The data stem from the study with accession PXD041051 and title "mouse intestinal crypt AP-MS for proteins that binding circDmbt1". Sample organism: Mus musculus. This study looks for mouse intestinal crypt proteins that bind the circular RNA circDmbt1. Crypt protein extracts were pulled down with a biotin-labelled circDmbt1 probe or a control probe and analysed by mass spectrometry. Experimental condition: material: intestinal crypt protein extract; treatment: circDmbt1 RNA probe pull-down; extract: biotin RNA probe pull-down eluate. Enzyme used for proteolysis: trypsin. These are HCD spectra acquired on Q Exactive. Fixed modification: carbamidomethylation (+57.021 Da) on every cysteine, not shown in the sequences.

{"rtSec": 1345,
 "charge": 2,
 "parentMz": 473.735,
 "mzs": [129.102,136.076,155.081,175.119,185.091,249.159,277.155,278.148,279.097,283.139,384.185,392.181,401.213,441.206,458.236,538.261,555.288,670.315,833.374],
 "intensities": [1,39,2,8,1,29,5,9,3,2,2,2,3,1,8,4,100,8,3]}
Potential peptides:
#1 LYDPGPER: 0.99
Bonds covered: 6 of 7
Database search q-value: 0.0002
Species: Mus musculus
Precursor neutral mass: 945.455 Da
Order taken from the database: P6-E7
Fragment matches:
136.076 imm Y
155.081 int(PG)
175.119 y1
249.159 a2
277.155 b2
278.148 y5++
279.097 int(YD)
384.185 y3-NH3
392.181 b3
401.213 y3
441.206 y4-NH3
458.236 y4
538.261 y5-NH3
555.288 y5
670.315 y6
833.374 y7